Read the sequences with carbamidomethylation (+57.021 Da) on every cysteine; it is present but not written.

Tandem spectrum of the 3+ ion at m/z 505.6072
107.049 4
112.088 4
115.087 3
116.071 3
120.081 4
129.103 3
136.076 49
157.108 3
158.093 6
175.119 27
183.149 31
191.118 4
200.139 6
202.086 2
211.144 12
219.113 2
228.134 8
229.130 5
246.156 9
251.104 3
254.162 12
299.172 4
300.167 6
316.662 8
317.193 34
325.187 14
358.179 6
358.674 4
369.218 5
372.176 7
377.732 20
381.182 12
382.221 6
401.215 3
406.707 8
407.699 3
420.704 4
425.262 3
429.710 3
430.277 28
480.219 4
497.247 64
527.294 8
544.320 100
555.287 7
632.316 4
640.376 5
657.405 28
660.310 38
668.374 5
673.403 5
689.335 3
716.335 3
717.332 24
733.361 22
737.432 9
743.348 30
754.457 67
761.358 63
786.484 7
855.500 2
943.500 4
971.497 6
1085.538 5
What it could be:
1) RPQDYTPLNLAAR: 0.99
Mods: none; Chemical formula: C66H107N21O20; Calculated monoisotopic mass: 1513.8001 Da; Precursor mass error: -0.2 ppm; Protein: Aconitate hydratase (Pden_4301, A1BA21); Species: Paracoccus denitrificans; Neutral mass: 1513.800 Da; Order not shown by the fragments: R1-P2
Explained peaks:
544.320	y5
754.457	y7
497.247	b4
761.358	b6
136.076	imm. Y
660.310	b5
317.193	y3
183.149	int PL-CO
743.348	b6-H2O
430.277	y4
657.405	y6
175.119	y1
733.361	a6
377.732	y7 2+
325.187	int PLN
211.144	int PL
254.162	b2
381.182	b6 2+
737.432	y7-NH3
246.156	y2
527.294	y5-NH3
228.134	int LN
372.176	b6-H2O 2+
971.497	b8
158.093	y1-NH3
200.139	int LN-CO
300.167	y3-NH3
382.221	b3
369.218	y7-NH3 2+
229.130	y2-NH3
1085.538	b9
640.376	y6-NH3
632.316	a5
420.704	b7-H2O 2+
299.172	int NLA
943.500	a8
112.088	imm. R-NH3
480.219	b4-NH3
429.710	b7 2+
157.108	y1-H2O
855.500	y8

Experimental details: The sample analysed here came from Paracoccus denitrificans PD1222. Conditions of this sample: strain: PD1222; material: cells; time: mid-exponential phase; extract: SDS lysate, tryptic peptides (SP3). Digest: trypsin. Acquisition was done on Q Exactive.